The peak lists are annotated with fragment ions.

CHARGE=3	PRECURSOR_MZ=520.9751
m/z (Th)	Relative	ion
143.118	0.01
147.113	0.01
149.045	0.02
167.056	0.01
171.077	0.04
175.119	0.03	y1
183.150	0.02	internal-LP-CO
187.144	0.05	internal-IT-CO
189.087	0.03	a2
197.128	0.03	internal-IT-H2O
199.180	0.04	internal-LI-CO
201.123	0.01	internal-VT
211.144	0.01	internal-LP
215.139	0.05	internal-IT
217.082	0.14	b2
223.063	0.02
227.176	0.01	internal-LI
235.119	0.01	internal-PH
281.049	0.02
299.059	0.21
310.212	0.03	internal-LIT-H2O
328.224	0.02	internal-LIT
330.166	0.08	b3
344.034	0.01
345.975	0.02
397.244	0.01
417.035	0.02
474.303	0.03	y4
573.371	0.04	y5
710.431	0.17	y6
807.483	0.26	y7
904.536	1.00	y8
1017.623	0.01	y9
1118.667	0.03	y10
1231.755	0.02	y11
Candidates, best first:
  TDLITLPPHVTVVR (99%)
Modifications: none | Formula: C71H121N19O20 | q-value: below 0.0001 | From protein: Leucine-rich repeat-containing protein 47 (Lrrc47, Q505F5) | Organism: Mus musculus

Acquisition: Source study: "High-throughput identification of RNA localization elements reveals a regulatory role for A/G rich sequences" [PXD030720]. This sample is of Mus musculus origin. Conditions of this sample: material: RNA pull-down eluate from differentiated neuronal cell lysate; extract: desthiobiotinylated RNA affinity purification. The peptides result from digestion with trypsin. The mass spectrometer used for acquisition was Q Exactive HF. These are deconvoluted peaks, so an ion of higher charge, the precursor included, can appear at its 1+ m/z.